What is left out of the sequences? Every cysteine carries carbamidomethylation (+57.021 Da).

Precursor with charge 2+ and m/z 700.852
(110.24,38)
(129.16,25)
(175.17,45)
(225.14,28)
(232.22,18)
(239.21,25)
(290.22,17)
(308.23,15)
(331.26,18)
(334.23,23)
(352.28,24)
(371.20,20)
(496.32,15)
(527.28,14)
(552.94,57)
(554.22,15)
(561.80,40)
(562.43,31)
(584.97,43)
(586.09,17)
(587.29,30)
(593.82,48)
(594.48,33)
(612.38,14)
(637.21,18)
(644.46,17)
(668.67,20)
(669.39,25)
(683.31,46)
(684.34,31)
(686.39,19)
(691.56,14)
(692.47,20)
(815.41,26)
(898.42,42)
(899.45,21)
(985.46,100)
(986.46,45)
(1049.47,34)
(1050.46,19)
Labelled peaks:
H immonium 110.24
y1 175.17
y2 232.22
y3 331.26
b3-H2O 334.23
b3 352.28
y5 587.29
y10 2+ 593.82
y11 2+ 644.46
y6-NH3 669.39
y6 686.39
y7 815.41
y9 1049.47
y9 isotope 1050.46
Possible identities:
1) LTHSM[Oxidation]EVQQVGR: 0.99
Theoretical neutral mass: 1399.6878 Da; Explained intensity: 33%; Source protein: Deoxyguanosinetriphosphate triphosphohydrolase (dgt, Q8X8Y9); Protein positions: 67-78; Species: Escherichia coli; Measured neutral mass: 1399.689 Da; Residues the ladder does not order: S4-M5

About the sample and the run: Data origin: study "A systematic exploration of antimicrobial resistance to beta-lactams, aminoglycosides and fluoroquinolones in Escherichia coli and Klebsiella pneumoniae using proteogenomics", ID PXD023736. Organism: Escherichia coli. Conditions of this sample: material: cell pellet; medium: Mueller-Hinton II broth; time: overnight culture. Proteolysis: trypsin. Recorded with HCD fragmentation (instrument: Orbitrap Fusion Lumos). Expect fragment mass errors of up to 0.5 m/z.